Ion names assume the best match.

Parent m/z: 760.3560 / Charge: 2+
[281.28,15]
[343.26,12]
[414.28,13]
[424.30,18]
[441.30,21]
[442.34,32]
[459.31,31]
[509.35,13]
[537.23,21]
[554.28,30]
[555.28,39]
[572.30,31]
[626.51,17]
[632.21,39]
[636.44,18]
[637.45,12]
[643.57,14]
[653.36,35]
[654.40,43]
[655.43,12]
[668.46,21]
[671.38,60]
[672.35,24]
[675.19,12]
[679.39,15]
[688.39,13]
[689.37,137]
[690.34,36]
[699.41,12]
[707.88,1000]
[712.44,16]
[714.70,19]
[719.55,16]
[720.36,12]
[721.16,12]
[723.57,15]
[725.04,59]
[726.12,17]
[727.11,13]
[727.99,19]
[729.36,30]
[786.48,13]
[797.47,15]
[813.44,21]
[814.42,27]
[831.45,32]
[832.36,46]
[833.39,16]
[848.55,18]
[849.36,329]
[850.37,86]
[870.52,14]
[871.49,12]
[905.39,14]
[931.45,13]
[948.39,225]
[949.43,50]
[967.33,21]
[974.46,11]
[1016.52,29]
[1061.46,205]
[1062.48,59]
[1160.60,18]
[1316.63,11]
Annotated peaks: 632.21: y6; 689.37: y7; 849.36: y8; 948.39: y9; 1061.46: y10; 459.31: b5; 572.30: b6; 671.38: b7; 831.45: b8; 832.36: y8-NH3; 707.88: y14-H2O++; 441.30: b5-H2O; 442.34: b5-NH3; 554.28: b6-H2O; 555.28: b6-NH3; 653.36: b7-H2O; 654.40: b7-NH3; 813.44: b8-H2O; 814.42: b8-NH3; 967.33: b10-H2O; 655.43: b7-NH3 M+1; 690.34: y7 M+1; 833.39: y8-NH3 M+1; 850.37: y8 M+1; 949.43: y9 M+1; 1062.48: y10 M+1
What it could be: {"SGTNVLVC[+57.0215]GPNGC[+57.0215]GK": 0.99}
Calculated mass: 1518.6919 Da
Precursor error: +3.6 ppm
Matched intensity: 80%
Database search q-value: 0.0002
Protein: ATP-binding cassette sub-family D member 3 (Abcd3, Q9VWC8)
Taxon: Drosophila melanogaster
Neutral mass: 1518.697 Da

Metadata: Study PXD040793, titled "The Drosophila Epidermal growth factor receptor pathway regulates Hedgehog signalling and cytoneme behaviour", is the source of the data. The sample was taken from Drosophila melanogaster. Experimental condition: material: whole larvae; genotype: act-Gal4, Gal80ts > UAS-Ihog-RFP; treatment: RFP-Trap pull-down of Ihog-RFP; time: 18 h transgene expression; extract: RFP-Trap immunoprecipitate. Proteolysis was carried out with trypsin. For these measurements the instrument was LTQ Orbitrap Velos and fragmentation was done by CID. The fragment scans are low resolution (about ±0.5 m/z).